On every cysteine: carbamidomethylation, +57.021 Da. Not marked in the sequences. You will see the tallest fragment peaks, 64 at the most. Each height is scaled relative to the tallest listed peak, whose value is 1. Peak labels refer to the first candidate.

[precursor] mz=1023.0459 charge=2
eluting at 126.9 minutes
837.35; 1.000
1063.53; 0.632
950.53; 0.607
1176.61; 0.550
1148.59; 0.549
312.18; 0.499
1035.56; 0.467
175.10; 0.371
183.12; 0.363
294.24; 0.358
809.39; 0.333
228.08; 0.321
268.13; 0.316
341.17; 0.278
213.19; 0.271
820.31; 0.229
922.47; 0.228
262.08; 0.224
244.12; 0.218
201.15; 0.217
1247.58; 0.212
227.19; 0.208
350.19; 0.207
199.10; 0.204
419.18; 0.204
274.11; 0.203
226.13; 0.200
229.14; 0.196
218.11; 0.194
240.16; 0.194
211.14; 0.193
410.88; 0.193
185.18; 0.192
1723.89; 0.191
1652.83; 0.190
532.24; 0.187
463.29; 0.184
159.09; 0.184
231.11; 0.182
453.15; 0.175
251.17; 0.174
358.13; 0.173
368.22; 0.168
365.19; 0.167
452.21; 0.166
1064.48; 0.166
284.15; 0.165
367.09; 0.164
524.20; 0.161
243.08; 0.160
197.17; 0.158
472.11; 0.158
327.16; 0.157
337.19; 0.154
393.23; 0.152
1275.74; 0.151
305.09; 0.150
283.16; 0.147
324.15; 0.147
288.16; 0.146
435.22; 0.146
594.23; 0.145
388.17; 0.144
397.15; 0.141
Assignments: a2 240.16, b2-NH3 251.17, b2 268.13, y2 294.24, b3-NH3 350.19, y3 365.19, b3 367.09, y4-NH3 435.22, y4 452.21, b4-NH3 463.29, b9^2 532.24, b5 594.23, a7 809.39, b7-NH3 820.31, b7 837.35, a8 922.47, b8 950.53, a9 1035.56, b9 1063.53, b9+i 1064.48, b10 1176.61, b11 1275.74, a15 1652.83, a16 1723.89
First choice: [-17.0265]-QRVLNNEIILVTCGSAFK
Probability correct: 99%
Modified residues: cyclisation to pyroglutamate on the N-terminus
Elemental formula: C90H149N25O27S
Theoretical neutral mass: 2044.0775 Da
Mass error: -0.1 ppm
Intensity explained: 46%
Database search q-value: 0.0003
Protein match: Elongation factor G (fusA, P0A6N0)
Taxon: Escherichia coli
Observed mass: 2044.077 Da
Order not shown by the fragments: Q1-R2, L4-N5, N6-E7, T12-G14, F17-K18

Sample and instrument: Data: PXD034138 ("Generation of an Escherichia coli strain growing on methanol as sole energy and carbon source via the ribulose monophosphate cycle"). Sample: Escherichia coli. Protein cleavage by trypsin. Note that the instrument was Orbitrap Fusion Lumos. MS2 resolution: low (0.5 m/z tolerance).